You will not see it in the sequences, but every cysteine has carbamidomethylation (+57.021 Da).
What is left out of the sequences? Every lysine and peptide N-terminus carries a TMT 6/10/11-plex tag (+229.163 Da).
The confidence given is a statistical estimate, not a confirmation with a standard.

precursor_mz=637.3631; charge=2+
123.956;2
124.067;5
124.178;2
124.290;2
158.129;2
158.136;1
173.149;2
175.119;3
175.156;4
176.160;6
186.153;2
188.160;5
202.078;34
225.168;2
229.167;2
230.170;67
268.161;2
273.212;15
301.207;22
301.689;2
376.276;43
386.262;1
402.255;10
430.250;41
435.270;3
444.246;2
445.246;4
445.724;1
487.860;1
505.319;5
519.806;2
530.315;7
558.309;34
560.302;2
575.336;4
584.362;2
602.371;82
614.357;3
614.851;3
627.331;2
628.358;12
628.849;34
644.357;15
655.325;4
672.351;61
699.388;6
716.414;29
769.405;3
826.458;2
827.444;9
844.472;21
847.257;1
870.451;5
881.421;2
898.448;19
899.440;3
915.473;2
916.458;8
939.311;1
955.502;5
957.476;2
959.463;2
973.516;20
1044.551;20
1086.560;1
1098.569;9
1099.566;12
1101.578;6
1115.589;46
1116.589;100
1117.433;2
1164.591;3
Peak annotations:
| m/z | ion |
|---|---|
| 376.276 | y1 |
| 505.319 | y2 |
| 602.371 | y3 |
| 716.414 | y4 |
| 844.472 | y5 |
| 973.516 | y6 |
| 301.207 | b1 |
| 430.250 | b2 |
| 558.309 | b3 |
| 672.351 | b4 |
| 769.405 | b5 |
| 898.448 | b6 |
| 584.362 | y3-H2O |
| 699.388 | y4-NH3 |
| 826.458 | y5-H2O |
| 827.444 | y5-NH3 |
| 955.502 | y6-H2O |
| 655.325 | b4-NH3 |
| 881.421 | b6-NH3 |
| 273.212 | a1 |
| 402.255 | a2 |
| 530.315 | a3 |
| 644.357 | a4 |
| 870.451 | a6 |
| 628.358 | precursor-H2O++ |
| 628.849 | precursor-NH3++ |
| 230.170 | intact tag |
Best candidate: AEQNPEK (confidence 99%)
Modifications: only the fixed ones; Theoretical neutral mass: 1272.7080 Da; Bonds covered: 6 of 6; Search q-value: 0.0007; Measured neutral mass: 1272.712 Da

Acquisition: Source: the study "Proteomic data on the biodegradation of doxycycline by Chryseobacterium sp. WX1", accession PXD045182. The biological source of the sample is Chryseobacterium sp. P567. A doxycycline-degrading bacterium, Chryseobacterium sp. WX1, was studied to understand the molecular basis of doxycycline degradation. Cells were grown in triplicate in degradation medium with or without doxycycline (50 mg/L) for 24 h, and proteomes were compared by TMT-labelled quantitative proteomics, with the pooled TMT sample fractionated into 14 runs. Proteins were cut into peptides with trypsin. Acquired on Orbitrap Exploris 480 with HCD.